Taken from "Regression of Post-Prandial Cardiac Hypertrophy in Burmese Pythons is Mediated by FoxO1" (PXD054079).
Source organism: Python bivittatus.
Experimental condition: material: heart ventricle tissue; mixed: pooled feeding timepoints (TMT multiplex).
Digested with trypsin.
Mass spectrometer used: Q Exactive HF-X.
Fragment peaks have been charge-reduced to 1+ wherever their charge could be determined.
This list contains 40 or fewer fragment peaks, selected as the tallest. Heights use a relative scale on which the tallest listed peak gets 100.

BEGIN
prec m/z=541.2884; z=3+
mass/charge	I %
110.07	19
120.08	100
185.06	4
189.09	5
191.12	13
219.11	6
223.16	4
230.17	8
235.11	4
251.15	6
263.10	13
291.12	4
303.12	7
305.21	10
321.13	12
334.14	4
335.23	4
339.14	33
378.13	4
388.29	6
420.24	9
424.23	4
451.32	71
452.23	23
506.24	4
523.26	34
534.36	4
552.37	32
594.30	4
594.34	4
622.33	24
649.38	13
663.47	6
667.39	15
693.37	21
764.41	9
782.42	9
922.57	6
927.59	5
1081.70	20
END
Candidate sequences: {"NSHIAVAFDDTK(tmtpro)": 0.99}
Chemical formula: C65[13C]7H113N17[15N]2O23 | Monoisotopic mass: 1620.8432 Da | Matched intensity: 86% | From protein: Laminin subunit alpha-2 (LAMA2, A0A9F5ICV6) | Location: 2257-2268 | Residues whose order the peaks leave open: N1-H3
Fragment matches:
mz,ion
451.32,y1 +K(tmtpro)
552.37,y2 +T
667.39,y3 +D
782.42,y4 +D
339.14,b3 +NSH
452.23,b4 +I
523.26,b5 +A
622.33,b6 +V
693.37,b7 +A
534.36,y2-H2O
649.38,y3-H2O
764.41,y4-H2O
185.06,b2-NH3
321.13,b3-H2O
506.24,b5-NH3
424.23,a4
594.34,a6
191.12,AF-CO internal
219.11,AF internal
223.16,HI-CO internal
235.11,FD-CO internal
251.15,HI internal
263.10,FD internal
334.14,AFD internal
378.13,FDD internal
110.07,immonium H
120.08,immonium F
305.21,whole tag